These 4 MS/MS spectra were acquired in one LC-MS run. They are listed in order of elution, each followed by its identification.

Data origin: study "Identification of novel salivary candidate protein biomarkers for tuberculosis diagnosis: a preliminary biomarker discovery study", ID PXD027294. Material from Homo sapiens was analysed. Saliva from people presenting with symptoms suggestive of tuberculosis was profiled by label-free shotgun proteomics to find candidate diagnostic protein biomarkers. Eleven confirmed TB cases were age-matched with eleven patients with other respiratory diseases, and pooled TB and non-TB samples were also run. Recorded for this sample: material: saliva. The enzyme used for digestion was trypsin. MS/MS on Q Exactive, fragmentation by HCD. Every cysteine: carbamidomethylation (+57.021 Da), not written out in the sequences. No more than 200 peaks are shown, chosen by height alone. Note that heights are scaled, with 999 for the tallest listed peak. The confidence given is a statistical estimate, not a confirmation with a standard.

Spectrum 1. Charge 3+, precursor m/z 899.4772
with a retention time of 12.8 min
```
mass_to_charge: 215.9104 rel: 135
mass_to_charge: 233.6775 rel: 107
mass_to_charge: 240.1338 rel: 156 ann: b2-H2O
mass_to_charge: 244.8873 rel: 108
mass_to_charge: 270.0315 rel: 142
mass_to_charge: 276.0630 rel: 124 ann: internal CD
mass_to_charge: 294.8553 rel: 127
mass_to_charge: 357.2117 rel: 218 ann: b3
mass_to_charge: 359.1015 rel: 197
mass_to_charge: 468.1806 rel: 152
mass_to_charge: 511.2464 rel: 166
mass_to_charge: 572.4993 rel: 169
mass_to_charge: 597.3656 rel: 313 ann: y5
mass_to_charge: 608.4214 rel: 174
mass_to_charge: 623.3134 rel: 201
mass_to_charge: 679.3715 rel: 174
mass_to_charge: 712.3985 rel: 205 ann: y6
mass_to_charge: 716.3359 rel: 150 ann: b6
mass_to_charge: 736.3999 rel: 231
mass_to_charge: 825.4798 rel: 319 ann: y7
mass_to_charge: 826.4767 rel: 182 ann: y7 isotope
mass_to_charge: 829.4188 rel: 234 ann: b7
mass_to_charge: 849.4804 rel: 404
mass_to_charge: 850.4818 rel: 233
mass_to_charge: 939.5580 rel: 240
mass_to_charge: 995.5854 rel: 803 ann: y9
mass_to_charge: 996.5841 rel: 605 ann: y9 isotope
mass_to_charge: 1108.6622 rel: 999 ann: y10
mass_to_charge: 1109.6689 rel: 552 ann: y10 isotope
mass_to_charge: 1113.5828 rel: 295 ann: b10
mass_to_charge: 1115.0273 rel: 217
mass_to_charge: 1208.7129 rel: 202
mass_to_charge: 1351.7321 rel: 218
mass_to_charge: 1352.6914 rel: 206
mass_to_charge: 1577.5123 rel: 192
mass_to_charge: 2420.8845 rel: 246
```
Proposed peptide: EKVETELQGVCDTVLGLLDSHLIK, very likely

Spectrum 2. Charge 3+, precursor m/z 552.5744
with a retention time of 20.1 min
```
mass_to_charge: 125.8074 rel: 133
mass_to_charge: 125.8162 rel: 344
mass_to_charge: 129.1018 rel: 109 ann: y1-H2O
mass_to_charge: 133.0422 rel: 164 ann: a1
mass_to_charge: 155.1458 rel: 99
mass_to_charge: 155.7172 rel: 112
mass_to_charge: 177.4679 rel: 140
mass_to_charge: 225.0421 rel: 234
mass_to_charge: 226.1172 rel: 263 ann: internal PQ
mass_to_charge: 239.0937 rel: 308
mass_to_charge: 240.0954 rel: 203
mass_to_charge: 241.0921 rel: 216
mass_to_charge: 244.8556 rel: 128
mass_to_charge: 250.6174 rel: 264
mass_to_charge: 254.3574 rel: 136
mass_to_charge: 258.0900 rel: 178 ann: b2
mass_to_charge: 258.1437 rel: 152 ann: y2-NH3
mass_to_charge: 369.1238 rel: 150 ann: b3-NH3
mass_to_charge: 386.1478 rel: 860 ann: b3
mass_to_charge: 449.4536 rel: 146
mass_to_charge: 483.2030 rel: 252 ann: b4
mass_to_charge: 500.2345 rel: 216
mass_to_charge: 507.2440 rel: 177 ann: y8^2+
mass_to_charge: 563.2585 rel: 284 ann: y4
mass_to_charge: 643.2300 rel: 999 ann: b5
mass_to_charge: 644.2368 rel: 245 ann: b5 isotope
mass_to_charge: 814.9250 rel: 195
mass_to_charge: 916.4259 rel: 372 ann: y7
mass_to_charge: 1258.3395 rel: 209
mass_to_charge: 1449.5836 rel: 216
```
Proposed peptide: CPQPCPPQQCQQK, near certain

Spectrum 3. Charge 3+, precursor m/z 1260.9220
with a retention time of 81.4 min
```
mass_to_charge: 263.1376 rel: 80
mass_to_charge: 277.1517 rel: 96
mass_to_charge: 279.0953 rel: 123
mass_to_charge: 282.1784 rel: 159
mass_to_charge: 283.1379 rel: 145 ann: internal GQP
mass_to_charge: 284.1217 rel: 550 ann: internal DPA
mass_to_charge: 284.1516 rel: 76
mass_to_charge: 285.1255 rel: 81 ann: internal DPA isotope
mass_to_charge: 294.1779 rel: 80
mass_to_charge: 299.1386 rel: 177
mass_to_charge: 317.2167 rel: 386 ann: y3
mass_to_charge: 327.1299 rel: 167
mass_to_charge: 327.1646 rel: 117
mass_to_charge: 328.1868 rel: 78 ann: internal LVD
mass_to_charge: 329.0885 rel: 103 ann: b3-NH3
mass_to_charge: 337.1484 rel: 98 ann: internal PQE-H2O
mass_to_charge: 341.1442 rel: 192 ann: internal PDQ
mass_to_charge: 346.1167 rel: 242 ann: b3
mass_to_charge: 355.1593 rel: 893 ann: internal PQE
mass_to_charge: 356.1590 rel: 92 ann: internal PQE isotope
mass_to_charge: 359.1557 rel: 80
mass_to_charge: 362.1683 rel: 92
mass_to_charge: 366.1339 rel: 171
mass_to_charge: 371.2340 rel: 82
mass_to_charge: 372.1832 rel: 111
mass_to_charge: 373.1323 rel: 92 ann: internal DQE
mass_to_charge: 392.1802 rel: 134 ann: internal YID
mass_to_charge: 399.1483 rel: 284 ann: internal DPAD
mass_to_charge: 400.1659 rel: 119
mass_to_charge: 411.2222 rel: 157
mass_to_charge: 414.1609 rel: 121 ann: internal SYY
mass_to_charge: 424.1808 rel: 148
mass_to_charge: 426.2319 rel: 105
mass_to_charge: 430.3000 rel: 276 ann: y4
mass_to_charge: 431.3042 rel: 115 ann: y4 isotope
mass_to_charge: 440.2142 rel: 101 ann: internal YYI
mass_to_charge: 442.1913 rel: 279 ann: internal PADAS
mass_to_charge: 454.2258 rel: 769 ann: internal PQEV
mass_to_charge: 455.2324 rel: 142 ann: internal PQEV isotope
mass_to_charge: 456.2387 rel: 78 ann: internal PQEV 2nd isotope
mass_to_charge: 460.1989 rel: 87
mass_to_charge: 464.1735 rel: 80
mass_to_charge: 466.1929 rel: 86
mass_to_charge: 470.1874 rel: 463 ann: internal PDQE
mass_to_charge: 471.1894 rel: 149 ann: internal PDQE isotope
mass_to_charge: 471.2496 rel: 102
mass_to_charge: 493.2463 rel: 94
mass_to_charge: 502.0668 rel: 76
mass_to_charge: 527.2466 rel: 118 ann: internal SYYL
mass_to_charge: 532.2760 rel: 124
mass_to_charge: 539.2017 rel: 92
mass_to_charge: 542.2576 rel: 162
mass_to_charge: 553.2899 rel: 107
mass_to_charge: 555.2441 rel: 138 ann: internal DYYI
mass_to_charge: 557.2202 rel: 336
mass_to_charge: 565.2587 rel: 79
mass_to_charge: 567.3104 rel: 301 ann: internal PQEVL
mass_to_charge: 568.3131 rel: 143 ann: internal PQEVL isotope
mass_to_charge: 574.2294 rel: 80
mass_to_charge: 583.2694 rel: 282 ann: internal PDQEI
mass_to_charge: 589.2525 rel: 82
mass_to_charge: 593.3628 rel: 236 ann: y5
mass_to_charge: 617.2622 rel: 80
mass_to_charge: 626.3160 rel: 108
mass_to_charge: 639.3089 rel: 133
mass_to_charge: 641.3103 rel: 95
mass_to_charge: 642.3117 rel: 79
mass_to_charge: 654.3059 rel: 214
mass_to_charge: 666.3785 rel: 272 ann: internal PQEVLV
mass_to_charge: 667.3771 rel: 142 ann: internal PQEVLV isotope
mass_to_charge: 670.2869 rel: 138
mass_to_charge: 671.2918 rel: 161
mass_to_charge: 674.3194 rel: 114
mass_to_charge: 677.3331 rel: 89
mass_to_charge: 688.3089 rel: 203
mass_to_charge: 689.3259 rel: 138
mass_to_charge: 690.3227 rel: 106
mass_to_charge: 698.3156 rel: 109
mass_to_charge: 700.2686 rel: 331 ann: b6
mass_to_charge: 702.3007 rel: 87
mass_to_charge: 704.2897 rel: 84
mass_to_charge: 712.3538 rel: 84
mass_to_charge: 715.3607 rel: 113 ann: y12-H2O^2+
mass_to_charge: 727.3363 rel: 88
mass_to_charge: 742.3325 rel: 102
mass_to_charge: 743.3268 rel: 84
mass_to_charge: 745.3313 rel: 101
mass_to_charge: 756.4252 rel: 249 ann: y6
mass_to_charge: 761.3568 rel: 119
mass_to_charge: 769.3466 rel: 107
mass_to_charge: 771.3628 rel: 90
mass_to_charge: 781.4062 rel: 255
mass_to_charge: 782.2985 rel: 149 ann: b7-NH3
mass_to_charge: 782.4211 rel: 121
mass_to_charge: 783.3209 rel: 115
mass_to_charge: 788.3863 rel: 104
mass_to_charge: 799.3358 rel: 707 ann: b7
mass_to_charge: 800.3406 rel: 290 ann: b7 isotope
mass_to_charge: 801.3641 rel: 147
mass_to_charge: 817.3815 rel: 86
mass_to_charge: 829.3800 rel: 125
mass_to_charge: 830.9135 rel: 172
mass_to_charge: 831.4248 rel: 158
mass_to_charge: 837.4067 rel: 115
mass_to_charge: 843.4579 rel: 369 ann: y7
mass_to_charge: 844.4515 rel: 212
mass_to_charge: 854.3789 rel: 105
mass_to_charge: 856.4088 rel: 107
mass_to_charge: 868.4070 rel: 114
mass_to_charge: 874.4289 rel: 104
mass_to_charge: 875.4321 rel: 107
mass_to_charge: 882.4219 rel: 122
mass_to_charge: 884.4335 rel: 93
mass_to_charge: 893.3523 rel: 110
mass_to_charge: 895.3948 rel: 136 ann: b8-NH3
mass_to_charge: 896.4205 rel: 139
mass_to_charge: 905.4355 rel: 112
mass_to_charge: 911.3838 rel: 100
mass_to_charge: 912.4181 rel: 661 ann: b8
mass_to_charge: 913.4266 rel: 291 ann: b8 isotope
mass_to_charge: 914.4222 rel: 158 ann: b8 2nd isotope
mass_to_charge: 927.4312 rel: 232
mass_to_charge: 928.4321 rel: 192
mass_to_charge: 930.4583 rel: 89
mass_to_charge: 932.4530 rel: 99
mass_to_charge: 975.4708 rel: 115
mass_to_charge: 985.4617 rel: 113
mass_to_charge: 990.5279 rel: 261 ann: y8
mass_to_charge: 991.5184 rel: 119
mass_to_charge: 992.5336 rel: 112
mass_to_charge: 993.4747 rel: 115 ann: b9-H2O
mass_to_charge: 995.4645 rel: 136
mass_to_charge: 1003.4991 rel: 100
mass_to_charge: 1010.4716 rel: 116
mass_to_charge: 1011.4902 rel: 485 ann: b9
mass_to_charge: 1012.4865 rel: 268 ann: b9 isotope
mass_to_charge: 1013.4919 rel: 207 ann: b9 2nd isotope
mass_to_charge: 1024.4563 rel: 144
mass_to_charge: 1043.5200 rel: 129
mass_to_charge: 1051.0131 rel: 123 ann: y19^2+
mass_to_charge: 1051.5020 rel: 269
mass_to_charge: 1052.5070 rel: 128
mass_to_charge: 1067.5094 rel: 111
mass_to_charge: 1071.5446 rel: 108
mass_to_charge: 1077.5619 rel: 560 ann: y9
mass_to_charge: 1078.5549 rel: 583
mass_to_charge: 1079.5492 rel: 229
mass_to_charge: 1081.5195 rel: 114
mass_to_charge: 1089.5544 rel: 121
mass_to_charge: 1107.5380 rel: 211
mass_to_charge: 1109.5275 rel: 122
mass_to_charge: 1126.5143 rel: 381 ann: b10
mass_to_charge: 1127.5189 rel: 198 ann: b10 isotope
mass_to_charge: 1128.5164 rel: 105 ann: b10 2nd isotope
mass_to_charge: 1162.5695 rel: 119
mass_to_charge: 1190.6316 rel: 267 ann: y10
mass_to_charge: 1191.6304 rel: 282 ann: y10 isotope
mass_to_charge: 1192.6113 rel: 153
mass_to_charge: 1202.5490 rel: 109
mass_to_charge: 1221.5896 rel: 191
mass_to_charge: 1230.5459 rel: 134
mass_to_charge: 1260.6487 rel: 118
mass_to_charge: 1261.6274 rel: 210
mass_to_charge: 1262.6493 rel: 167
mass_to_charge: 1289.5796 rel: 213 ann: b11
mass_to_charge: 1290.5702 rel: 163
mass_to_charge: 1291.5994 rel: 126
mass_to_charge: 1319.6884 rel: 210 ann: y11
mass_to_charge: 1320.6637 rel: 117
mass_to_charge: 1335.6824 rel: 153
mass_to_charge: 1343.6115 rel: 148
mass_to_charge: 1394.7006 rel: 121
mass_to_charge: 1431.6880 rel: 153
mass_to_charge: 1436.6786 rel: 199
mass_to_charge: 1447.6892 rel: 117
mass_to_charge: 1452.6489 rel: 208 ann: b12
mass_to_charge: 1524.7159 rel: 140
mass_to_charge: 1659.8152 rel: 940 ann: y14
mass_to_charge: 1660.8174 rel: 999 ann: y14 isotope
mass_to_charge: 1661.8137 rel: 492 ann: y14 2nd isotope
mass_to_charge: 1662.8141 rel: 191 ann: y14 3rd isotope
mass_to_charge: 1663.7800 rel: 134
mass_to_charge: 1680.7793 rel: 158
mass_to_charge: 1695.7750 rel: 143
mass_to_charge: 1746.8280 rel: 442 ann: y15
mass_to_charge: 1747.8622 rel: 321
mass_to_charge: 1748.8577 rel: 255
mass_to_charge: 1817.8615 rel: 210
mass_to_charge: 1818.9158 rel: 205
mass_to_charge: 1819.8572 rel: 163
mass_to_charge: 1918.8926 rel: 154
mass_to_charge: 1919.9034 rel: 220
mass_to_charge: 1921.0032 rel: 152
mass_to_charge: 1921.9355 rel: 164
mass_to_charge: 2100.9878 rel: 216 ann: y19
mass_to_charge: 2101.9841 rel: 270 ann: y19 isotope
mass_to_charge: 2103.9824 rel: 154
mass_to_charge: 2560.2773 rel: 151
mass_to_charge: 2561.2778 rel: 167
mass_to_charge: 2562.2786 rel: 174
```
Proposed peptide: CGQPQEVLVDYYIDPADASPDQEISFSYYLIGK, near certain

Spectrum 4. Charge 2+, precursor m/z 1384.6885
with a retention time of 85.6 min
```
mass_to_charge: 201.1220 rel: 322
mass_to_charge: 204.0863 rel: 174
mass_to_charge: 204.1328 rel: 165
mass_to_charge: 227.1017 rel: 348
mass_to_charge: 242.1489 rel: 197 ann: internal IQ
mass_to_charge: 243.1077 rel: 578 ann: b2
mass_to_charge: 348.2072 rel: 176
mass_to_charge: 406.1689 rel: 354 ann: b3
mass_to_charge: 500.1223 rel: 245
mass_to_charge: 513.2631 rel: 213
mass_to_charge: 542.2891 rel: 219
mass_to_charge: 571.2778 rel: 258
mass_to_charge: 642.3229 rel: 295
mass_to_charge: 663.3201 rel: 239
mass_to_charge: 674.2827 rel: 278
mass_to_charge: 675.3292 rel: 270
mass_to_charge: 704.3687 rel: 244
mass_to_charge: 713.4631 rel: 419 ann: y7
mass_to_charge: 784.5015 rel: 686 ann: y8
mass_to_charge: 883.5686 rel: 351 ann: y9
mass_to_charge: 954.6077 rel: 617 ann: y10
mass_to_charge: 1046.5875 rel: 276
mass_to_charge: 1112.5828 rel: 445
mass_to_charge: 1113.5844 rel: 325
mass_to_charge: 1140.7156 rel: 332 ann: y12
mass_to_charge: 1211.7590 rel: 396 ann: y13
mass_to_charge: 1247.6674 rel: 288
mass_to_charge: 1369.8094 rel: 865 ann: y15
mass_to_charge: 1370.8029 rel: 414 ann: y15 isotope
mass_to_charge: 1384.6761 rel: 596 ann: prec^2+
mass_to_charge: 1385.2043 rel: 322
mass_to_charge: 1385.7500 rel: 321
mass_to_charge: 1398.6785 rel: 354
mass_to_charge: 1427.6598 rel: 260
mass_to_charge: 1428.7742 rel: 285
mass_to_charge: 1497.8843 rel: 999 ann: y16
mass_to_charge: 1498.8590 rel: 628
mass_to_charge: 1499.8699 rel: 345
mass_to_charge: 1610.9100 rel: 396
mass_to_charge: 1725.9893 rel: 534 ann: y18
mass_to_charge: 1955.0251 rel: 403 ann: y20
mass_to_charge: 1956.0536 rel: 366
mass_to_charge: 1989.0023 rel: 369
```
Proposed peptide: NQYCTFNDDIQGTASVAVAGLLAALR, very likely